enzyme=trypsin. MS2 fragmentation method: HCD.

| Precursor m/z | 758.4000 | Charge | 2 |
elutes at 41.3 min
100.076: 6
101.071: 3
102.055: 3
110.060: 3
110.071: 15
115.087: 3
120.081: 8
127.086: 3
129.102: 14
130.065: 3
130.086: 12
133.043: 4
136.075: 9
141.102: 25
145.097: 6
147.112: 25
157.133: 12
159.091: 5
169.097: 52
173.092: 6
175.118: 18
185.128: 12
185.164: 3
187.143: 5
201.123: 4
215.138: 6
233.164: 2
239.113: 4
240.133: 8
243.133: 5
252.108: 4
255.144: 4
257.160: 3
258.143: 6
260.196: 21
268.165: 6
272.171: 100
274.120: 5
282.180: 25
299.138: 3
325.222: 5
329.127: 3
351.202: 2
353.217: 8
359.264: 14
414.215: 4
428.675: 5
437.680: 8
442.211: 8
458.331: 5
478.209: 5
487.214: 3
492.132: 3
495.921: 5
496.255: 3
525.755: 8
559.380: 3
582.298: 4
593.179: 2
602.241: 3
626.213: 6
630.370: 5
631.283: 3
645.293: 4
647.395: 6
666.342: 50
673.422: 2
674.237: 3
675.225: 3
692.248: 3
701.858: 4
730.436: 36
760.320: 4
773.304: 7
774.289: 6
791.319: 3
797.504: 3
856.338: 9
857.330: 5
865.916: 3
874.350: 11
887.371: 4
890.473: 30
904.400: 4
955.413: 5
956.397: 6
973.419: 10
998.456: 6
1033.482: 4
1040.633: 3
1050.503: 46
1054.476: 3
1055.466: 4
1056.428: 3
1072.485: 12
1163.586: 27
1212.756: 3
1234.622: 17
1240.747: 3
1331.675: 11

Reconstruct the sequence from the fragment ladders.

At charge 2+, a precursor m/z of 758.4000 gives a neutral mass of 1514.785 Da.

y series read C-terminus first; origin at water plus a proton (19.018):
y1 147.112: +128.094 = K
y2 260.196: +113.084 = L/I
y3 359.264: +99.068 = V
y4 458.331: +99.067 = V
y5 559.380: +101.049 = T
y6 673.422: +114.042 = N
y7 730.436: +57.014 = G
y8 890.473: +160.037 = C(+57.02)
y9 1050.503: +160.030 = C(+57.02)
y10 1163.586: +113.083 = L/I
y11 1234.622: +71.036 = A
y12 1331.675: +97.053 = P
Gap from the last y ion to MH+: 184.12 = maybe A + L/I; order not shown

b series (read from the N-terminus; start 1.007, a proton):
b2 185.128: +184.121 = maybe A + L/I; order not shown
b3 282.180: +97.052 = P
b4 353.217: +71.037 = A

Result: (184.121 Da)PALC[Carbamidomethyl]C[Carbamidomethyl]GNTVVLK, incomplete where a mass is shown. Each L may be isoleucine.

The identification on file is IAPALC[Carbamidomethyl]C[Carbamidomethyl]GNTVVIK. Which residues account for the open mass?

184.121 Da is IA, whose residues add up to 184.121.
Total: 1514.795 Da calculated, 1514.785 Da from the precursor.

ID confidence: 99%
What each peak is: 147.112 y1; 260.196 y2; 359.264 y3; 458.331 y4; 559.380 y5; 673.422 y6; 730.436 y7; 890.473 y8; 1050.503 y9; 525.755 y9(2+); 1163.586 y10; 582.298 y10(2+); 1234.622 y11; 1331.675 y12; 666.342 y12(2+); 701.858 y13(2+); 185.128 b2; 282.180 b3; 353.217 b4; 129.102 y1-H2O; 130.086 y1-NH3; 1033.482 y9-NH3; 157.133 a2; 325.222 a4; 141.102 int. AP-CO; 169.097 int. AP; 201.123 int. TV; 240.133 int. APA; 274.120 int. LC[Carbamidomethyl]; 442.211 int. PALC[Carbamidomethyl]; 492.132 int. C[Carbamidomethyl]C[Carbamidomethyl]GN; 602.241 int. PALC[Carbamidomethyl]C[Carbamidomethyl]; 133.043 immonium C(cam)